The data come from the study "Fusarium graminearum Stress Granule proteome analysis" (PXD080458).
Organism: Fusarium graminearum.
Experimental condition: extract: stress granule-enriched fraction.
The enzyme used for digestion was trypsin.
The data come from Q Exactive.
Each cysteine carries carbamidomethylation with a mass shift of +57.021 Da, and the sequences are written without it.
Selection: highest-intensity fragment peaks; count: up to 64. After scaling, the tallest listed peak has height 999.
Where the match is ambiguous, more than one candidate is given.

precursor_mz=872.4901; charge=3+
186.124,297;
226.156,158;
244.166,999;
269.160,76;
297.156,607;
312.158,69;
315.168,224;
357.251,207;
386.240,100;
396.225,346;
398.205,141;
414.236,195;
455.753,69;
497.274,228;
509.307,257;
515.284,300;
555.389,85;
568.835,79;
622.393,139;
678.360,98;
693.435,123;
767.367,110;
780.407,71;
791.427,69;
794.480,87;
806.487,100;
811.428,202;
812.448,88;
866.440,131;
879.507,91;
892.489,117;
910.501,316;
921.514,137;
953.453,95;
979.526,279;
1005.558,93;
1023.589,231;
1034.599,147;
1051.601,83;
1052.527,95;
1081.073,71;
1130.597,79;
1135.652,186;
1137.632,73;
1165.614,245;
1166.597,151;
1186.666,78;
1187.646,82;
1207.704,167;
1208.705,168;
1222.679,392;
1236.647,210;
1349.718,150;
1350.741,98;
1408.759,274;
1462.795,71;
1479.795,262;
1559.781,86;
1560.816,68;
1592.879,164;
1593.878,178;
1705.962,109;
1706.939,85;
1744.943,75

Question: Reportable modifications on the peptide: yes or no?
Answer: No, none to report.

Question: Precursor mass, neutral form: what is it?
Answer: It is 2614.448 Da, since (m/z − 1.00728) × 3 gives that value.

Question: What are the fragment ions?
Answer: y2 +PK = 244.166, y3 +I = 357.251, y5 +VV = 555.389, y7 +NH = 806.487, y8 +D = 921.514, y9 +L = 1034.599, y10 +T = 1135.652, y11 +S = 1222.679, y12 +W = 1408.759, y13 +A = 1479.795, y14 +L = 1592.879, y15 +I = 1705.962, b2 +GK = 186.124, b3 +E = 315.168, b4 +V = 414.236, b5 +T = 515.284, b8 +PAQ = 811.428, b9 +V = 910.501, b9++ = 455.753, b10 +I = 1023.589, b11++ +L = 568.835, b12 +A = 1207.704, b15++ +WST = 791.427, b22++ = 1186.666, y2-H2O = 226.156, b3-H2O = 297.156, b4-H2O = 396.225, b5-H2O = 497.274, b9-H2O = 892.489, b14-H2O = 1462.795, a4 = 386.240, int. TPAQ = 398.205, int. PAQVI = 509.307, int. PAQVIL = 622.393, b12 13C = 1208.705, y14 13C = 1593.878

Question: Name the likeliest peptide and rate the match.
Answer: {"GKEVTPAQVILAWSTLDNHVVIPK": "99%"}

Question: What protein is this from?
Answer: NADP-dependent oxidoreductase domain-containing protein (FUG_LOCUS416613, A0A4U9FBU3, Gibberella zeae), residues 244 to 267.

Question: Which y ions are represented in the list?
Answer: y2, y3, y5, y7, y8, y9, y10, y11, y12, y13, y14 and y15.

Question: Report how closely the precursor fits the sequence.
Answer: Expected m/z 872.4900; deviation +0.1 ppm.